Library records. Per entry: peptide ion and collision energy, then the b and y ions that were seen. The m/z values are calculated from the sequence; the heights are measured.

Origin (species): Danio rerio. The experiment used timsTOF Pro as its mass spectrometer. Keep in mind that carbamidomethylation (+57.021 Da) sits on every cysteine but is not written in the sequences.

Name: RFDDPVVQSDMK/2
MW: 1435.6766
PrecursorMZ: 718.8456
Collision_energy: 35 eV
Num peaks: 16
278.153 77 y2
393.180 45 y3
419.204 91 b3
480.212 70 y4
534.231 92 b4
608.271 27 y5
631.283 27 b5
707.339 35 y6
730.352 100 b6
829.420 22 b7
903.460 9 y8
957.479 31 b8
1018.487 41 y9
1044.511 19 b9
1159.538 21 b10
1290.578 18 b11

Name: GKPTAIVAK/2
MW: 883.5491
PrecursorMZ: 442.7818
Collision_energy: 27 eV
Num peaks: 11
218.150 5 y2
317.218 10 y3
384.224 13 b4
430.302 14 y4
455.261 3 b5
501.340 4 y5
568.345 3 b6
602.387 35 y6
667.414 6 b7
699.440 100 y7
738.451 4 b8

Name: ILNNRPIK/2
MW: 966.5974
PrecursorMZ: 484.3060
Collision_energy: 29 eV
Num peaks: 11
227.175 5 b2
341.218 10 b3
357.250 6 y3
455.261 4 b4
513.351 10 y4
611.362 14 b5
627.394 49 y5
708.415 12 b6
741.437 100 y6
821.499 8 b7
854.521 54 y7

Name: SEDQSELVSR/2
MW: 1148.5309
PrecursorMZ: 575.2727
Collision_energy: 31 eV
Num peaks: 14
217.082 18 b2
262.151 45 y2
332.109 47 b3
361.219 53 y3
460.167 17 b4
474.303 80 y4
547.199 11 b5
603.346 100 y5
676.242 14 b6
690.378 17 y6
789.326 9 b7
818.437 10 y7
888.395 3 b8
933.464 67 y8

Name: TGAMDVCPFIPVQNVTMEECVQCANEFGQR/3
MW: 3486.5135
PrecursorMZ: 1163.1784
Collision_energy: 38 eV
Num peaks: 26
303.178 61 y2
360.199 100 y3
361.154 27 b4
476.181 28 b5
507.267 29 y4
555.243 29 y9^2
575.249 14 b6
636.310 20 y5
684.793 16 y11^2
735.280 9 b7
750.353 44 y6
813.835 21 y13^2
821.390 30 y7
879.356 28 y14^2
929.879 30 y15^2
979.414 18 y16^2
981.421 16 y8
1036.435 7 y17^2
1092.485 31 b10
1100.464 20 y18^2
1109.479 12 y9
1189.538 25 b11
1198.525 27 y20^2
1255.067 12 y21^2
1457.143 7 y24^2
1506.677 36 y25^2